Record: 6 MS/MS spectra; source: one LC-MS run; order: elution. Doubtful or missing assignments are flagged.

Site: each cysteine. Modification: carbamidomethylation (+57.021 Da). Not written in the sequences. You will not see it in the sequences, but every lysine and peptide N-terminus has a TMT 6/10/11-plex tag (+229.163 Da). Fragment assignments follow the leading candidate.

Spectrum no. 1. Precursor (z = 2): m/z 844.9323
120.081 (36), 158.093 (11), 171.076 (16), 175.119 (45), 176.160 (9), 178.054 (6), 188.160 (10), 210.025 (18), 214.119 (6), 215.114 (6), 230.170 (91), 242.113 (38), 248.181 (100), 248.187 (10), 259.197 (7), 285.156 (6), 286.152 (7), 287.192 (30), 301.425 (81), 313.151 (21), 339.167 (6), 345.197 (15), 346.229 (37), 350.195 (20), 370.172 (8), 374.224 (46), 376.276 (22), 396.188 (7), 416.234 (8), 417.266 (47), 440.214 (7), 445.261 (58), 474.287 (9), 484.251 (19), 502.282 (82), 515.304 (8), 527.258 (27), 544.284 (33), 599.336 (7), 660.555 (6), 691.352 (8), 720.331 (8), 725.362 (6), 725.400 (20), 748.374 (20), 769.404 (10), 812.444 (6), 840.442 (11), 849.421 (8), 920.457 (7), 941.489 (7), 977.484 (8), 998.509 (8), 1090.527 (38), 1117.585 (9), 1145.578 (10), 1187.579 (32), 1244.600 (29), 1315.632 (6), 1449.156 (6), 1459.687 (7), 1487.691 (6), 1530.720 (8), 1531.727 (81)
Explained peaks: no ion series assigned
Ranking: no peptide assigned

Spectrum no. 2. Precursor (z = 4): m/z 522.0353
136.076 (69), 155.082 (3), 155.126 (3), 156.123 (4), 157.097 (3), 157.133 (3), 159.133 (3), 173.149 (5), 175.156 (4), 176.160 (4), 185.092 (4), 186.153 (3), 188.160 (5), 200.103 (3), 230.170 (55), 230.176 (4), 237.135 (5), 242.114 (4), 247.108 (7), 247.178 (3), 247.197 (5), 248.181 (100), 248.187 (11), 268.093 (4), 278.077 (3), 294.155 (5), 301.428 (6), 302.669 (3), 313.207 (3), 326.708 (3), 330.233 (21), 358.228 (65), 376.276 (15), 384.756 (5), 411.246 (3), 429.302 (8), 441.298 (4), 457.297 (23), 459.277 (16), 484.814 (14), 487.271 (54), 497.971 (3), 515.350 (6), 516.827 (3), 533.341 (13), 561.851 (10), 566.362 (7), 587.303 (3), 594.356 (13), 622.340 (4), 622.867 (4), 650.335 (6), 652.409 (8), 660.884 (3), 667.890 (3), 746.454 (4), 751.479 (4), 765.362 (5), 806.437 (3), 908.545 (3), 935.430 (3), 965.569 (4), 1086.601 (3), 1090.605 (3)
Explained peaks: 136.076 = imm(Y) | 155.082 = internal GP | 157.097 = internal PS-CO | 185.092 = internal PS | 230.170 = cleaved tag | 237.135 = internal VH | 242.114 = internal GPS | 326.708 = y3-NH3++ | 330.233 = a1 | 358.228 = b1 | 376.276 = y1 | 384.756 = y4++ | 441.298 = y5++ | 459.277 = a2 | 484.814 = y6++ | 487.271 = b2 | 515.350 = y2-NH3 | 533.341 = y7++ | 561.851 = y8++ | 622.340 = a3 | 650.335 = b3 | 652.409 = y3-NH3 | 660.884 = y10++ | 751.479 = y4-NH3 | 765.362 = b4
Ranking:
- QEYDES[-18.0106]GPSIVHRK | tentative
- QEYDE[-18.0106]SGPSIVHRK | doubtful

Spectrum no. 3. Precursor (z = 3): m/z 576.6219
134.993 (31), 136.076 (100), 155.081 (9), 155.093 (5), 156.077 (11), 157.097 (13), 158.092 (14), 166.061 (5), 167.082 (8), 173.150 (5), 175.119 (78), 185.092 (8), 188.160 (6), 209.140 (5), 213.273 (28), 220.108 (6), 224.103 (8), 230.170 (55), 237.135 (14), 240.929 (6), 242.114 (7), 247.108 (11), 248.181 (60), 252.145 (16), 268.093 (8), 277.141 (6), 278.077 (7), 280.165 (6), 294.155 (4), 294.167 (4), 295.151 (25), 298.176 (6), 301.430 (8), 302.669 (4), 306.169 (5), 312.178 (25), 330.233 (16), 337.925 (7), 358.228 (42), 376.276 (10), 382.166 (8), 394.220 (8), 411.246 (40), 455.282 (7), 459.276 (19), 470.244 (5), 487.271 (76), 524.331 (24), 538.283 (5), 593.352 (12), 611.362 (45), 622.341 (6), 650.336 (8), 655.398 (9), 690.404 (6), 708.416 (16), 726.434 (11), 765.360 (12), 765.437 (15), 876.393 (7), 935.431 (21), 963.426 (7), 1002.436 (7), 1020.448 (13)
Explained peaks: 136.076 = imm(Y) | 155.081 = internal GP | 157.097 = internal PS-CO | 158.092 = y1-NH3 | 167.082 = internal PS-H2O | 175.119 = y1 | 185.092 = internal PS | 209.140 = internal VH-CO | 224.103 = internal SGP-H2O | 230.170 = cleaved tag | 237.135 = internal VH | 242.114 = internal SGP | 280.165 = internal PSI-H2O | 294.167 = y2-H2O | 295.151 = y2-NH3 | 298.176 = internal PSI | 312.178 = y2 | 330.233 = a1 | 358.228 = b1 | 394.220 = y3-NH3 | 411.246 = y3 | 459.276 = a2 | 470.244 = b2-NH3 | 487.271 = b2 | 524.331 = y4 | 593.352 = y5-H2O | 611.362 = y5 | 622.341 = a3 | 650.336 = b3 | 690.404 = y6-H2O | 708.416 = y6 | 765.360 = b4 | 765.437 = y7 | 876.393 = b5 | 935.431 = a6 | 963.426 = b6 | 1002.436 = b7-H2O | 1020.448 = b7
Ranking:
- QEYDE[-18.0106]SGPSIVHR | tentative
- QEYDES[-18.0106]GPSIVHR | doubtful
- QEYD[-18.0106]ESGPSIVHR | doubtful

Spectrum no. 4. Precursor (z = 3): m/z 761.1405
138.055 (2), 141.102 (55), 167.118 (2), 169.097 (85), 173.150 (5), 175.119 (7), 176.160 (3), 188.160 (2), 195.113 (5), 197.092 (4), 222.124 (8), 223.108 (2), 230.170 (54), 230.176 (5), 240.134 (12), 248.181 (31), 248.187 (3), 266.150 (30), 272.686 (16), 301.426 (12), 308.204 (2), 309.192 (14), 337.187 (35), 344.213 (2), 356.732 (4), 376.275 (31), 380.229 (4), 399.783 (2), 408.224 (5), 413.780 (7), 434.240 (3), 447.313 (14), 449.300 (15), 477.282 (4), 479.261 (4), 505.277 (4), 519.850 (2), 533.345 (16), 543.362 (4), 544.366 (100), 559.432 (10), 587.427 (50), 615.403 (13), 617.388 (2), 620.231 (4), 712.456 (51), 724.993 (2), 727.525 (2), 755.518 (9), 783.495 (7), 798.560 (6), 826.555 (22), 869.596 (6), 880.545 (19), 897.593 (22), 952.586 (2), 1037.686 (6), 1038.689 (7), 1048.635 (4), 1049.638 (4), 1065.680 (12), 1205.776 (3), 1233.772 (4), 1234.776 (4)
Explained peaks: 141.102 = internal PA-CO | 169.097 = internal PA | 230.170 = cleaved tag | 240.134 = internal PAA | 266.150 = internal PAP | 272.686 = y3++ | 308.204 = y4++ | 337.187 = internal APAP | 356.732 = y5++ | 376.275 = y1 | 408.224 = internal PAAAP | 413.780 = b4++ | 434.240 = internal PAPAP | 447.313 = y2 | 449.300 = b5++ | 479.261 = internal PAAAPA | 505.277 = internal PAPAPA | 533.345 = b7++ | 544.366 = y3 | 559.432 = a1 | 587.427 = b1 | 615.403 = y4 | 617.388 = b9++ | 712.456 = y5 | 727.525 = a3 | 755.518 = b3 | 783.495 = y6 | 798.560 = a4 | 826.555 = b4 | 869.596 = a5 | 880.545 = y7 | 897.593 = b5 | 1037.686 = a7 | 1038.689 = a7 13C | 1048.635 = y9 | 1049.638 = y9 13C | 1065.680 = b7 | 1205.776 = a9 | 1233.772 = b9 | 1234.776 = b9 13C
Ranking:
- KPAAAPAPAPAPAPAPAK | confident
Mods: only the fixed ones | Monoisotopic mass: 2280.3927 Da | Cleavages seen: 13 of 17

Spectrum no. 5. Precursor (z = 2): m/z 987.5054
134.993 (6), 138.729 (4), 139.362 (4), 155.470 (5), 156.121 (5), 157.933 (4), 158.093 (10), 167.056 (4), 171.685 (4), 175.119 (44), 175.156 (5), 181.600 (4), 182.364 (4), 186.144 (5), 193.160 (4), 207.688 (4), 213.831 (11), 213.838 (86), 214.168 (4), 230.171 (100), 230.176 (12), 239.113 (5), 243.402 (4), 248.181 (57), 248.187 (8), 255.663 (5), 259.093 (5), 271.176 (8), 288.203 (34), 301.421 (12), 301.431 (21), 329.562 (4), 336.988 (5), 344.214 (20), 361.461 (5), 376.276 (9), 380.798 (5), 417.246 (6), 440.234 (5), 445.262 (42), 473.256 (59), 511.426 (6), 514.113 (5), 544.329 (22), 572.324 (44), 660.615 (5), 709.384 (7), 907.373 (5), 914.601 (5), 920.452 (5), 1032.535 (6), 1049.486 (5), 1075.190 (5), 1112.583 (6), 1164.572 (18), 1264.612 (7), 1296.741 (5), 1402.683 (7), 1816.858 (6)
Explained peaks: 158.093 = y1-NH3 | 175.119 = y1 | 230.171 = cleaved tag | 271.176 = y2-NH3 | 288.203 = y2 | 344.214 = b1 | 417.246 = y3 | 445.262 = a2 | 473.256 = b2 | 544.329 = a3 | 572.324 = b3 | 709.384 = b4 | 1032.535 = y9 | 1264.612 = y11
Ranking:
- NEVHTMLGQSTEEIR with an M+1 precursor | confident
Mods: only the fixed ones | Monoisotopic mass: 1971.9887 Da | Cleavages seen: 8 of 14

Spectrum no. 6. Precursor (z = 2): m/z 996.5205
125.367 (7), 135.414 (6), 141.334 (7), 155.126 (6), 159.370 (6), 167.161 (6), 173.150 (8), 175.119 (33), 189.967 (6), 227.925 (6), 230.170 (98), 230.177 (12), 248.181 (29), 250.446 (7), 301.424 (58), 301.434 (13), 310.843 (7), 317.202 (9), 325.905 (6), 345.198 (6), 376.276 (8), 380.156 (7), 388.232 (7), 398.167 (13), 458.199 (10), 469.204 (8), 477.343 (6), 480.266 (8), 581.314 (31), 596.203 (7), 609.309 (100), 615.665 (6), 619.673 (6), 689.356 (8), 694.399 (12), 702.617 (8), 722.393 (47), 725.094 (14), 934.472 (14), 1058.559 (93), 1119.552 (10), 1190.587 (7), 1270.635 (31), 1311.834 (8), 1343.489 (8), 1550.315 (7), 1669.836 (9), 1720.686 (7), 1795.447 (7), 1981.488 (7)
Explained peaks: 175.119 = y1 | 230.170 = cleaved tag | 317.202 = b1 | 398.167 = internal PDGQ | 458.199 = y4-NH3 | 469.204 = internal PDGQA | 480.266 = b2 | 581.314 = a3 | 609.309 = b3 | 689.356 = y6 | 694.399 = a4 | 722.393 = b4 | 934.472 = b6 | 1058.559 = y10 | 1119.552 = b8 | 1190.587 = b9 | 1270.635 = y12
Ranking:
- SYELPDGQAITIGNER | leaning

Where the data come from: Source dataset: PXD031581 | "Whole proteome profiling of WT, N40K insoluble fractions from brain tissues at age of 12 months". Sample: Mus musculus. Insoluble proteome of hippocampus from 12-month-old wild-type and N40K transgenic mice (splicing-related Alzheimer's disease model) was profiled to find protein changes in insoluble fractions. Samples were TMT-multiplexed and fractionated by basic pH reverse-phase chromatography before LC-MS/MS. The peptides come from proteins digested with trypsin. Setup: Q Exactive HF, HCD.